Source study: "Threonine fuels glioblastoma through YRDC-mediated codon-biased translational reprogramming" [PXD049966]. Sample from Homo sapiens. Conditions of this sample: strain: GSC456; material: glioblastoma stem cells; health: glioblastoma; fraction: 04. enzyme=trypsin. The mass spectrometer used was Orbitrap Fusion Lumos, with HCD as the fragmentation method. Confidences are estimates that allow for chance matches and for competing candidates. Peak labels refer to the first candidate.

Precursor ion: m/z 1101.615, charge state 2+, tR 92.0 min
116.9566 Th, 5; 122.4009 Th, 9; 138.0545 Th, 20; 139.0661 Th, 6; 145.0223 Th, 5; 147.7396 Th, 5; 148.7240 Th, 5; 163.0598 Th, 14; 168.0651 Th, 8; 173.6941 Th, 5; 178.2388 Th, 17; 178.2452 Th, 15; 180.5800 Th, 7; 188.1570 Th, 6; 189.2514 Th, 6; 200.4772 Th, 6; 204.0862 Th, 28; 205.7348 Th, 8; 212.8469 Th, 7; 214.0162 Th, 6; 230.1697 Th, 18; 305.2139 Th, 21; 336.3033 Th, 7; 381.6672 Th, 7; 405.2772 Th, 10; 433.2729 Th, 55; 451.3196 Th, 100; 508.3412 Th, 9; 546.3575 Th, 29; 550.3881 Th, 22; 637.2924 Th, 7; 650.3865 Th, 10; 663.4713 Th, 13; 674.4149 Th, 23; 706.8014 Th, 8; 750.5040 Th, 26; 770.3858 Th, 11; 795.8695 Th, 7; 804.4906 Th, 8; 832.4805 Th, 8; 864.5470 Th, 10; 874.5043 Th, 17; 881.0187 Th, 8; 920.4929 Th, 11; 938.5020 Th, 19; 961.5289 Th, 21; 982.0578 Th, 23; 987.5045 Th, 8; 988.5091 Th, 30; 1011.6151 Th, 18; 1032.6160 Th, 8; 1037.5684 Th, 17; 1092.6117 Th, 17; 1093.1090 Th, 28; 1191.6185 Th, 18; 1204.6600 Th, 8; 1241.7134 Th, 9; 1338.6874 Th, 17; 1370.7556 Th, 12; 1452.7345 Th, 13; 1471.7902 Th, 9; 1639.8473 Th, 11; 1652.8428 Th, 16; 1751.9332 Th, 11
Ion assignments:
ion	m/z
y1	451.3196
b1	433.2729
b2	546.3575
p-NH3 2+	1093.1090
y4	750.5040
b3	674.4149
y2	550.3881
b6	961.5289
tag ion	305.2139
b8	1191.6185
y6	1011.6151
b9	1338.6874
p-H2O 2+	1092.6117
b12	1652.8428
y3	663.4713
b10	1452.7345
y9	1370.7556
y12-NH3	1639.8473
y5	864.5470
a1	405.2772
y8	1241.7134
y10	1471.7902
b5	832.4805
a5	804.4906
First choice: [TMTpro]-QIQGTETEFNSLVK[TMTpro] (prob. 99%)
Mods: a TMTpro tag on the N-terminus and a TMTpro tag on K14
Formula: C85[13C]14H162N20[15N]4O31
Monoisotopic mass: 2201.2189 Da
Explained intensity: 54%
Cleavages seen: 12 of 13
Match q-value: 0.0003
Source protein: eIF-2-alpha kinase GCN2 (EIF2AK4, Q9P2K8)
Precursor neutral mass: 2201.215 Da
Order not fixed by the main ion series: T7-E8